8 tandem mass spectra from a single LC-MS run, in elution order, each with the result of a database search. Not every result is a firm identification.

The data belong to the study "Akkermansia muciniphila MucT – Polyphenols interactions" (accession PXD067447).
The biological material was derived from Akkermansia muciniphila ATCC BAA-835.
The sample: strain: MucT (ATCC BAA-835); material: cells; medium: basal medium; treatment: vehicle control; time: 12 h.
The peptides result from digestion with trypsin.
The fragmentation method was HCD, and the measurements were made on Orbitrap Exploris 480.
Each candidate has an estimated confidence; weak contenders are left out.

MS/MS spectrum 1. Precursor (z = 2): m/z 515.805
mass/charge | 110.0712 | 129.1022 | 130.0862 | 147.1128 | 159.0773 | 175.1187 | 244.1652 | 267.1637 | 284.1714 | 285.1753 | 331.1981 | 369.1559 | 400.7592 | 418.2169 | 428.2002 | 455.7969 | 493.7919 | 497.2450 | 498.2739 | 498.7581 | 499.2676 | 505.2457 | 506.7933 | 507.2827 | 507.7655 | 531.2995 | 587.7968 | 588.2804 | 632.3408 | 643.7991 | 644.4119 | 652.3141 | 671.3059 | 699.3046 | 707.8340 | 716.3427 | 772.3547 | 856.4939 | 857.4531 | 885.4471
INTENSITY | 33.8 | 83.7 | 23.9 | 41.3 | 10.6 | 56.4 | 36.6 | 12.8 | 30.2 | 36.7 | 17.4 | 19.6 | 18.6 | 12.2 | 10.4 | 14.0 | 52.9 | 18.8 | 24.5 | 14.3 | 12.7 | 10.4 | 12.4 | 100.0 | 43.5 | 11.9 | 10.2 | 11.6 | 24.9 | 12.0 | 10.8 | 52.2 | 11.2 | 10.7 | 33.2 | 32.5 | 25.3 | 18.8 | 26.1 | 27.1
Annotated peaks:
y_1	175.1187
y_6 2+	400.7592
prec-H2O 2+	506.7933
prec-NH3 2+	507.2827
y_5	644.4119
b_7	856.4939
Suggested sequence: TERLVKER (50%)

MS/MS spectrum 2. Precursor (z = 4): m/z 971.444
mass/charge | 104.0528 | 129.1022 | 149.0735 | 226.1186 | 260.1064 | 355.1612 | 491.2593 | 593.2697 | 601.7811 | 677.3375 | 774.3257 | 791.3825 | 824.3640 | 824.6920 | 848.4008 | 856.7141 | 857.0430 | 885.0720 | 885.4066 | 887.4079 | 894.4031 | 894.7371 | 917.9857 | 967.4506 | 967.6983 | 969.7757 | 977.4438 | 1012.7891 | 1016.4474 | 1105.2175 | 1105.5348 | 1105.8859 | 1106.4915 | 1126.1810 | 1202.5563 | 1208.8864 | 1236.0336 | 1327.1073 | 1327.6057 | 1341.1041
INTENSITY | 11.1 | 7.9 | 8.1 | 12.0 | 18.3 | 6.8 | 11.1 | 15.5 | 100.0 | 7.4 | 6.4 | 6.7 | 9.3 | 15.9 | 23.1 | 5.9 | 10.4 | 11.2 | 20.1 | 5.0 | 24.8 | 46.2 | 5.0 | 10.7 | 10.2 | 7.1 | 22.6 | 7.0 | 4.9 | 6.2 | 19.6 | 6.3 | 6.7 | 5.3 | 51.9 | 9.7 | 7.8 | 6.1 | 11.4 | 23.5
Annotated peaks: no assignments
Suggested sequence: unassigned

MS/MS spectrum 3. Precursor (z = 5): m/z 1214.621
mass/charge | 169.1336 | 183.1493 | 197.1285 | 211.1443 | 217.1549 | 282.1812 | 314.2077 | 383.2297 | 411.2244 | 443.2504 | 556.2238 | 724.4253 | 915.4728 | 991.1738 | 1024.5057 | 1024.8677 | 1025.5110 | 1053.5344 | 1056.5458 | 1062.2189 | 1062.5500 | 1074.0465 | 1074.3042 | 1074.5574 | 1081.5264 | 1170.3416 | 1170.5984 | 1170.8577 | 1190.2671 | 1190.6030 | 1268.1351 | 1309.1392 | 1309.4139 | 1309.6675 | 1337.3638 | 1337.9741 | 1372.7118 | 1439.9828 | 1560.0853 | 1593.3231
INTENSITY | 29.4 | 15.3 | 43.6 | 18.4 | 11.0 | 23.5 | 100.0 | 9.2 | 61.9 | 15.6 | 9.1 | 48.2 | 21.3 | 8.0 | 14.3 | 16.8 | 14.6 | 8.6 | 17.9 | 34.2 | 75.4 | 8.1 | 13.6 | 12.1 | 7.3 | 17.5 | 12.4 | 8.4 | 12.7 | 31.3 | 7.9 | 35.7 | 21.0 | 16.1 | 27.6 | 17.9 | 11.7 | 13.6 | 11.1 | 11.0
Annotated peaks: no assignments
Suggested sequence: not identified

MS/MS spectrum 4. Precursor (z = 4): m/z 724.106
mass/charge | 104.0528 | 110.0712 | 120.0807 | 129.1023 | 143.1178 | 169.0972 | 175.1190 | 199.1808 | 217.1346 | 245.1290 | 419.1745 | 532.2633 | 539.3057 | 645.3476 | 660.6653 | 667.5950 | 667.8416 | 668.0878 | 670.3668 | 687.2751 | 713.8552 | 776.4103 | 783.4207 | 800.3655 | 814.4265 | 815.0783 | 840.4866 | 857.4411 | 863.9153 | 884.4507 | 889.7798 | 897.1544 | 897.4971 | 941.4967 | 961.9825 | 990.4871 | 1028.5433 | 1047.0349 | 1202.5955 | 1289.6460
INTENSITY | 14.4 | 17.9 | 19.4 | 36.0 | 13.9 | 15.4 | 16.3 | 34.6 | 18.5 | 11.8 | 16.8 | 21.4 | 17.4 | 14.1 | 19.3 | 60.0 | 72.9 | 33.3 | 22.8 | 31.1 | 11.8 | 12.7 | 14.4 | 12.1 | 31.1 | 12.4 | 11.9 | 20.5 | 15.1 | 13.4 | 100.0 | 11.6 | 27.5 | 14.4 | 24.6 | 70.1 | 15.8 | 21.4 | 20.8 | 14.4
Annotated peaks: no assignments
Suggested sequence: unidentified

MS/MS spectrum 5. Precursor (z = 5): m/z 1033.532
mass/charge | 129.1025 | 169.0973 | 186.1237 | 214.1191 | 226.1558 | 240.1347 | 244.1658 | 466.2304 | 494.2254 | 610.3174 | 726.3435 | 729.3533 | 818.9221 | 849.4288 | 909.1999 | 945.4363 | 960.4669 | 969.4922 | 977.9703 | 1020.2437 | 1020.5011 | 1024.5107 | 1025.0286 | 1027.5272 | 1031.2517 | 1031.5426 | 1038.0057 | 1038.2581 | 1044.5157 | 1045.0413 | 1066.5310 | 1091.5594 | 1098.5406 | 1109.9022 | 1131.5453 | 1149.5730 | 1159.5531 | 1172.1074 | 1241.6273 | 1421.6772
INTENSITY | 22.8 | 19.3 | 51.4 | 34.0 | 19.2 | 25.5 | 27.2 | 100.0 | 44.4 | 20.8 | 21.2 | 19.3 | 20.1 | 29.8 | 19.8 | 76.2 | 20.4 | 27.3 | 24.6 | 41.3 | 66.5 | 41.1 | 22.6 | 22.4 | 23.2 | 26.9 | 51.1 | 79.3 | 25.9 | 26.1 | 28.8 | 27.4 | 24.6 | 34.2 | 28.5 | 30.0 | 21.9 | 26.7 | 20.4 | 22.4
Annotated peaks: no assignments
Suggested sequence: no reliable match

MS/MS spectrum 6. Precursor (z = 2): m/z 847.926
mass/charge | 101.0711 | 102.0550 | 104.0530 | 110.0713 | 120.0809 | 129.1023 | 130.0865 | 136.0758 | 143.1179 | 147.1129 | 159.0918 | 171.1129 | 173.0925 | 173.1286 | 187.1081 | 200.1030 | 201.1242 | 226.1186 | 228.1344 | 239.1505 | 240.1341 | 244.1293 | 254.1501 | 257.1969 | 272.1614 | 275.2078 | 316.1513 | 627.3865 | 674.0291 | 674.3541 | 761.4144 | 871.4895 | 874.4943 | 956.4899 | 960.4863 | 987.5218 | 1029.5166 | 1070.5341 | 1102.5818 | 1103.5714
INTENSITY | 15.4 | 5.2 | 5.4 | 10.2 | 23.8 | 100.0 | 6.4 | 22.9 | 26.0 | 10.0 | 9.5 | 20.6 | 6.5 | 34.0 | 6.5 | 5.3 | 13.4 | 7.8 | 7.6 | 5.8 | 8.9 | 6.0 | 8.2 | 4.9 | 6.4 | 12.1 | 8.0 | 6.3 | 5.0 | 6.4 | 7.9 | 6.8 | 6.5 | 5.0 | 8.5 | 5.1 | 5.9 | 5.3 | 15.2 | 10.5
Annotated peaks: no assignments
Suggested sequence: unassigned

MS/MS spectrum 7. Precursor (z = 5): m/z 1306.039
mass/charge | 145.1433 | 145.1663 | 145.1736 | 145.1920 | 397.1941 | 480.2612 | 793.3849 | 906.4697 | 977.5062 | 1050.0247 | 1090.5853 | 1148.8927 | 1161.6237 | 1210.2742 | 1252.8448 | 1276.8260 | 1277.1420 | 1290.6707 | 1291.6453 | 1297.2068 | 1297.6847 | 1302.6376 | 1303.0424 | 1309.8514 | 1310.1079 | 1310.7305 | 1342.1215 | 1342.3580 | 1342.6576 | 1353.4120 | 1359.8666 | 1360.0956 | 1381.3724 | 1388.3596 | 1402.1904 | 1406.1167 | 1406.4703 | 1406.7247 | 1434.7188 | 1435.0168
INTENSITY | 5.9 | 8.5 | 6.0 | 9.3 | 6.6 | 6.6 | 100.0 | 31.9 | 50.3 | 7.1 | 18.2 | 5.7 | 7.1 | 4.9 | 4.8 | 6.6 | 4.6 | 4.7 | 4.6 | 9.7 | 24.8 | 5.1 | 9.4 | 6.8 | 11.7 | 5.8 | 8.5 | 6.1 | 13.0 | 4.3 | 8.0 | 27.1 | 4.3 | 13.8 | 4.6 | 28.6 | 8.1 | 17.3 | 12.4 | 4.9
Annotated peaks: no assignments
Suggested sequence: none found

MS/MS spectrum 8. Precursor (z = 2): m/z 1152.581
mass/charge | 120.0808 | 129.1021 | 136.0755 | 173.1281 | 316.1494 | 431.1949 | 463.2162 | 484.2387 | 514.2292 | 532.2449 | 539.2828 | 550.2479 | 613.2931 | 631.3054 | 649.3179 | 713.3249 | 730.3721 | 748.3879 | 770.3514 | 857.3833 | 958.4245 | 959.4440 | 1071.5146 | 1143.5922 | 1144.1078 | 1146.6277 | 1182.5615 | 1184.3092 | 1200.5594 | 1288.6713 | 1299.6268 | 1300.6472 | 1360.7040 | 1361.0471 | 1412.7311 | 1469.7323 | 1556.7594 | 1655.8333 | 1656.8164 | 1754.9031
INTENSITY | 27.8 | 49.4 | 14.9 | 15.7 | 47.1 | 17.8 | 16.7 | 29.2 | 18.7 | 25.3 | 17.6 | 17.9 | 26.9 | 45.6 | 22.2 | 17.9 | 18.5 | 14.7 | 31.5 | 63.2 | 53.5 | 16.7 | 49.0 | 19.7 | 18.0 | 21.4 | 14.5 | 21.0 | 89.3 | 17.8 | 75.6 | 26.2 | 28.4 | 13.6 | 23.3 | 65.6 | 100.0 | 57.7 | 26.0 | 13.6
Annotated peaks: no assignments
Suggested sequence: none found